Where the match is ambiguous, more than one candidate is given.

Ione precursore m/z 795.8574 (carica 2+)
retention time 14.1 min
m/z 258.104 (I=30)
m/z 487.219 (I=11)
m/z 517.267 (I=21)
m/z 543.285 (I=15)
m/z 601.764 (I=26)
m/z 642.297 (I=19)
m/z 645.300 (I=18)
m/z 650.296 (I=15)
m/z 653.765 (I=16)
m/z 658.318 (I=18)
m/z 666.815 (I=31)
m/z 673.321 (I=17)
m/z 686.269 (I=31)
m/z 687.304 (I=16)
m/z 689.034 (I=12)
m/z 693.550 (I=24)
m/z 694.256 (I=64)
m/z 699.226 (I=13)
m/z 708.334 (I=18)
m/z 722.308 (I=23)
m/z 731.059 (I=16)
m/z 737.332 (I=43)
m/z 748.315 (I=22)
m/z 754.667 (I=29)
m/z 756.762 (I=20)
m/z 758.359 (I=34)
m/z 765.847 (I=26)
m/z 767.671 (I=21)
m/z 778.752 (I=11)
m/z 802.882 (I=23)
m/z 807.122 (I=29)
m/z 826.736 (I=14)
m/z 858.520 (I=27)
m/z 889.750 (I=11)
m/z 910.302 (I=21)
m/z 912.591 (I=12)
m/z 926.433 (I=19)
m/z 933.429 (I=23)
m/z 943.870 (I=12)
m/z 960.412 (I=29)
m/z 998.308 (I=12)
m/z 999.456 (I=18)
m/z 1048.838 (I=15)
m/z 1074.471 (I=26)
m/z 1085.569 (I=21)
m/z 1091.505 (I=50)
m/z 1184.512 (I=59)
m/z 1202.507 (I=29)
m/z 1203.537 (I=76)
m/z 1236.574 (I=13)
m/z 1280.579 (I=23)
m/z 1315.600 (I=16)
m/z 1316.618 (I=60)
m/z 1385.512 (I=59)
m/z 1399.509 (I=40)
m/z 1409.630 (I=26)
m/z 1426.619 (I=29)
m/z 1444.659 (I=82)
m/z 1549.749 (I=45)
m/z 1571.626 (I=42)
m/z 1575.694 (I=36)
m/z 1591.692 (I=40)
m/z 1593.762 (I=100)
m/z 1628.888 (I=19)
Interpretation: ENPRNFSDNQLQE
Estimated probability: 0.60
Other candidates: none close
Neutral mass: 1589.700 Da
Identified fragments: 517.267: y4 | 758.359: b6 | 960.412: b8 | 1074.471: b9 | 1202.507: b10 | 601.764: b10++ | 1315.600: b11 | 658.318: b11++ | 258.104: y2-H2O | 1444.659: y12-NH3 | 1184.512: b10-H2O | 1426.619: b12-NH3

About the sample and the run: The sample was prepared from Sus scrofa domesticus. Sample conditions: material: wound fluid from dressing; time: 24 hours post infection (day 1); extract: endogenous peptides (30 kDa filtrate). enzyme=trypsin. Instrument used: timsTOF HT.